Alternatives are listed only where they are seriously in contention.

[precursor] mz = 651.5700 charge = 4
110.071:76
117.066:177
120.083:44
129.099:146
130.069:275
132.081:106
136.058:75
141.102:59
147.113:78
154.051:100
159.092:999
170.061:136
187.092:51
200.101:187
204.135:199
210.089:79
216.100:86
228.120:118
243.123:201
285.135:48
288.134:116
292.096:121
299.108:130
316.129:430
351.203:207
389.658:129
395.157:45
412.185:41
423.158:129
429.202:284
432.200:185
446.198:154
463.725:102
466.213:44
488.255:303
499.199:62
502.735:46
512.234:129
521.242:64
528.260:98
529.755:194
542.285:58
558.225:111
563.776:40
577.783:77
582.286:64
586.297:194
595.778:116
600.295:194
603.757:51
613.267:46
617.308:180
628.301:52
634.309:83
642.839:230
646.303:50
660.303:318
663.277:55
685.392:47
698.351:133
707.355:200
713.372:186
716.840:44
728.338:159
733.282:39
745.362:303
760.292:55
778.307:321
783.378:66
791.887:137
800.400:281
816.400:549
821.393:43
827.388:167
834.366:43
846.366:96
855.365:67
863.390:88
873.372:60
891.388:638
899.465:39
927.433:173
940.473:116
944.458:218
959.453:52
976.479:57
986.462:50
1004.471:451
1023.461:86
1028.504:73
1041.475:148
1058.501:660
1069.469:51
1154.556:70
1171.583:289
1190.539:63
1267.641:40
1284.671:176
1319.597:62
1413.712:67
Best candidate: SM[Oxidation]GGK[Carbamidomethyl]EDLIWELLNQAQEHFGK
Match confidence: outside chance, 35%
Also possible: [Carbamidomethyl]-SM[Oxidation]GGKEDLIWELLNQAQEHFGK (outside chance, 20%); SM[Oxidation]GGKE[Carbamidomethyl]DLIWELLNQAQEHFGK (outside chance, 10%); something unlisted (outside chance, 35%)
Peak labels under the best match: {"H immonium": 110.071, "F immonium": 120.083, "y1": 147.113, "W immonium": 159.092, "int QA": 200.101, "y2": 204.135, "int HF": 285.135, "int WE-CO": 288.134, "b3": 292.096, "int WE": 316.129, "y3": 351.203, "b7++": 389.658, "b8++": 446.198, "y8-H2O++": 463.725, "b9++": 502.735, "y9-NH3++": 521.242, "y9++": 529.755, "y10-NH3++": 577.783, "y10++": 586.297, "b10++": 595.778, "y5": 617.308, "y11++": 642.839, "b11++": 660.303, "b6": 663.277, "y12-H2O++": 698.351, "y12++": 707.355, "b12++": 716.840, "y6-NH3": 728.338, "y6": 745.362, "b7-H2O": 760.292, "b7": 778.307, "y13-NH3++": 791.887, "y13++": 800.400, "y7": 816.400, "b14-H2O++": 821.393, "b8-CH4SO": 827.388, "a8": 863.390, "b8-H2O": 873.372, "b8": 891.388, "y8-NH3": 927.433, "b9-CH4SO": 940.473, "y8": 944.458, "a9": 976.479, "b9-H2O": 986.462, "b9": 1004.471, "y9-NH3": 1041.475, "y9": 1058.501, "y10-NH3": 1154.556, "y10": 1171.583, "y11-NH3": 1267.641, "y11": 1284.671, "b11": 1319.597, "y12": 1413.712}

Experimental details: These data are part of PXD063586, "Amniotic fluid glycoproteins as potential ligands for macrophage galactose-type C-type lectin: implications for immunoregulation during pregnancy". Origin (species): Homo sapiens. The protease here was trypsin. Tandem mass spectra were obtained on Orbitrap Exploris 480.